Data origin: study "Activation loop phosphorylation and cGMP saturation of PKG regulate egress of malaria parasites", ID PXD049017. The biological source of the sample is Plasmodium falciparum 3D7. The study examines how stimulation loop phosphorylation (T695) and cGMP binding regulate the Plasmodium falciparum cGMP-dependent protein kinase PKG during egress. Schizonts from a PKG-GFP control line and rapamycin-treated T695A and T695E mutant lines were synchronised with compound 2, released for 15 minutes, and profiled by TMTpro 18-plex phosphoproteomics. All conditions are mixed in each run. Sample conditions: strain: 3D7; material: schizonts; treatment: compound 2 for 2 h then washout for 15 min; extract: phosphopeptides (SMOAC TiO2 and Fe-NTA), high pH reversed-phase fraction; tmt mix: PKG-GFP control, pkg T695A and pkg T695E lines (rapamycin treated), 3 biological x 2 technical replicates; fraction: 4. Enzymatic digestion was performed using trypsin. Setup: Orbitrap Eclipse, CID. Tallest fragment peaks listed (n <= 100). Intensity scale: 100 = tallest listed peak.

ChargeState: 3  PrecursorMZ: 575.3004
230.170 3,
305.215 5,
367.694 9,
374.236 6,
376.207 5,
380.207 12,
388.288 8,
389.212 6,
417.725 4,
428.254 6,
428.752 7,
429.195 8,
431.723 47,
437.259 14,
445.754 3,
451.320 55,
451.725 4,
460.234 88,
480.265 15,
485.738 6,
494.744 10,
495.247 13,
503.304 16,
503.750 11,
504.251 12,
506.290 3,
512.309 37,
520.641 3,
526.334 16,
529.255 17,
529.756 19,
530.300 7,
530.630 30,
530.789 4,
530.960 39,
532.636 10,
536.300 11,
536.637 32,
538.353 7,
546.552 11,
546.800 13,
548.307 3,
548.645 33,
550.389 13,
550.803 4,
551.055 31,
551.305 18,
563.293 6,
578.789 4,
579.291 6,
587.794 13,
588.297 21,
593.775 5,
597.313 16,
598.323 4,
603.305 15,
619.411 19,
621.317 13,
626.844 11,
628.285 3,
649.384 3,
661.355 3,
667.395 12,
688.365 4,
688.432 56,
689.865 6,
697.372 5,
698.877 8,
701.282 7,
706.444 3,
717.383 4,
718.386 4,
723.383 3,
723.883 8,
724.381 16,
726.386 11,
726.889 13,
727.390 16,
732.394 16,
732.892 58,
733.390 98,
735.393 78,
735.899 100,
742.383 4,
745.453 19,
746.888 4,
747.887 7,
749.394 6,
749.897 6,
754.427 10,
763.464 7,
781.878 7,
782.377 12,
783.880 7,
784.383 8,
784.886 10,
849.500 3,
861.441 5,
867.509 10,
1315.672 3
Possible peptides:
1) (+304.21)-S(+79.97)NDRLSESK(+304.21) [99%]
Chemical formula: C56[13C]14H121N16[15N]4O27P; Monoisotopic mass: 1722.8799 Da; Explained intensity: 19%; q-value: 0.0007; Protein: Serine/arginine-rich splicing factor 4 (PF3D7_1022400, Q8IJI0); Protein positions: 410-418; Organism: Plasmodium falciparum; Measured neutral mass: 1722.879 Da
Annotation: 451.320: y1; 538.353: y2; 667.395: y3; 754.427: y4; 867.509: y5; 512.309: y6(2+); 626.844: y8(2+); 701.282: b3; 429.195: b4(2+); 485.738: b5(2+); 529.255: b6(2+); 593.775: b7(2+); 649.384: y3-18; 849.500: y5-18; 503.304: y6-18(2+); 603.305: b3-98; 380.207: b4-98(2+); 480.265: b6-98(2+); 588.297: b8-98(2+); 628.285: b8-18(2+); 305.215: cleaved tag; 529.756: b6(2+) 13C